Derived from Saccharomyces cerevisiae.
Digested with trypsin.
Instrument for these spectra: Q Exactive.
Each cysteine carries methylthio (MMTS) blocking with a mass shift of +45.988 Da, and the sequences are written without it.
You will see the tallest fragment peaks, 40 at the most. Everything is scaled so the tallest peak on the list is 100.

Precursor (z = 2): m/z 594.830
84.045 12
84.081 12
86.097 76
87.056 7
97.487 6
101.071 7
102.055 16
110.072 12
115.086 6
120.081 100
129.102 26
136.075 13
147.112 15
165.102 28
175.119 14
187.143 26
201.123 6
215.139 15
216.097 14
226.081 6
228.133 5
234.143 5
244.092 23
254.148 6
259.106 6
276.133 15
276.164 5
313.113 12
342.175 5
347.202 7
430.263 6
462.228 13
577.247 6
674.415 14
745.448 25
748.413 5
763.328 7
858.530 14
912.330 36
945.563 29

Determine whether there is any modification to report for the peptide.
Modifications to report: none.

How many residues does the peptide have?
Length: 11 residues.

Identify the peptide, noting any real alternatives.
NESLATLALTR 99%

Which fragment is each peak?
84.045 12 Imm-E-18
84.081 12 ?
86.097 76 Imm-L/I
87.056 7 a1
97.487 6 ?
101.071 7 ?
102.055 16 Imm-E
110.072 12 ?
115.086 6 ?
120.081 100 ?
129.102 26 ?
136.075 13 ?
147.112 15 ?
165.102 28 ?
175.119 14 y1
187.143 26 ?
201.123 6 ?
215.139 15 ?
216.097 14 a2
226.081 6 b2-18
228.133 5 ?
234.143 5 ?
244.092 23 b2
254.148 6 ?
259.106 6 ?
276.133 15 ?
276.164 5 y2
313.113 12 b3-18
342.175 5 ?
347.202 7 ?
430.263 6 ?
462.228 13 ?
577.247 6 ?
674.415 14 y6
745.448 25 y7
748.413 5 ?
763.328 7 ?
858.530 14 y8
912.330 36 ?
945.563 29 y9

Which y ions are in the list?
y1, y2, y6, y7, y8 and y9.

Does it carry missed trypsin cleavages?
Count: 0.

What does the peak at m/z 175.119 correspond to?
m/z 175.119 is labelled y1, which refers to the last residue (R), charge 1+.

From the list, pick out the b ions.
b2.